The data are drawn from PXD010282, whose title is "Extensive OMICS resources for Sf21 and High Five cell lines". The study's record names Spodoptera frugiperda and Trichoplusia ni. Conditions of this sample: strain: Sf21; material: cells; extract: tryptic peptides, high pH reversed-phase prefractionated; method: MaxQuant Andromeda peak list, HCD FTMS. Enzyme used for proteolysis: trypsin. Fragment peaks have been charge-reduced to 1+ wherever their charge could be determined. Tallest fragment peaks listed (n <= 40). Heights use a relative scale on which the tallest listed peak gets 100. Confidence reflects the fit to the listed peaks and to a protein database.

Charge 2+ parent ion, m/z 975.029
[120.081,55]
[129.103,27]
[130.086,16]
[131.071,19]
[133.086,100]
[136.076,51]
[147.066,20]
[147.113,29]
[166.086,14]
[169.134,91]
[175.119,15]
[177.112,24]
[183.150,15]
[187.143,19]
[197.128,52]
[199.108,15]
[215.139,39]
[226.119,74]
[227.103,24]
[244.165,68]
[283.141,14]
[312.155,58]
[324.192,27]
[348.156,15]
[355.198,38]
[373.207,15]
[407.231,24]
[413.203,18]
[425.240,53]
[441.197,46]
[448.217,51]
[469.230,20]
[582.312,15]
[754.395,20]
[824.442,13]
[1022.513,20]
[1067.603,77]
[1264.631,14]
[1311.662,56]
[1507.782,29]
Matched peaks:
129.103: y1-H2O
130.086: y1-NH3
147.113: y1
244.165: y2
312.155: int(PVD)
324.192: b3-NH3
355.198: y3-H2O
373.207: y3
413.203: int(TPVD)
425.240: b4-NH3
441.197: int(PVDE)
469.230: int(EPEL)
582.312: int(PELEL)
754.395: y13^2+
1067.603: y9
1311.662: y11
1507.782: y13
Candidate sequences:
1) QVLTPVDEPELELIEPK	good, 90%
Modifications: none; Cleavages seen: 6 of 16; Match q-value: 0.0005; Neutral mass: 1948.043 Da